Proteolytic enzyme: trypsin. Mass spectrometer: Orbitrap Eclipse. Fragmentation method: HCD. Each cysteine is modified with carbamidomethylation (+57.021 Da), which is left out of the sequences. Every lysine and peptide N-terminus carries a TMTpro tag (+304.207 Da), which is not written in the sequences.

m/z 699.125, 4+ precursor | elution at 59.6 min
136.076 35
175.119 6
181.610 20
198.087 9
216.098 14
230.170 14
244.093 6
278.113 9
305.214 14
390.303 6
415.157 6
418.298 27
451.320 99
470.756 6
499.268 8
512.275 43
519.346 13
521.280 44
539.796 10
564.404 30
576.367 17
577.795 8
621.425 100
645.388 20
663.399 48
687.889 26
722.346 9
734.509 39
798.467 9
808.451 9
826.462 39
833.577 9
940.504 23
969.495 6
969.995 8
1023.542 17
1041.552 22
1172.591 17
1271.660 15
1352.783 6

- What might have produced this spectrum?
    LTGSYNTMVGNNEGSMVLGLK | 99%

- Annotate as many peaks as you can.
  * 451.320 = y1
* 564.404 = y2
* 621.425 = y3
* 734.509 = y4
* 833.577 = y5
* 418.298 = b1
* 519.346 = b2
* 576.367 = b3
* 663.399 = b4
* 826.462 = b5
* 940.504 = b6
* 1041.552 = b7
* 1172.591 = b8
* 1271.660 = b9
* 645.388 = b4-H2O
* 808.451 = b5-H2O
* 1023.542 = b7-H2O
* 390.303 = a1
* 798.467 = a5
* 198.087 = internal NT-H2O
* 216.098 = internal NT
* 244.093 = internal NE
* 278.113 = internal YN
* 415.157 = internal GNNE
* 136.076 = immonium Y
* 305.214 = tag ion

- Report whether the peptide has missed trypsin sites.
  No site was missed.

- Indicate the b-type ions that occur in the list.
  b1, b2, b3, b4, b5, b6, b7, b8 and b9.

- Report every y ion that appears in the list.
  y1, y2, y3, y4 and y5.

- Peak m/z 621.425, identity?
  Ion: y3. m/z: 621.425. Corresponds to the last 3 residues (GLK), charge 1+.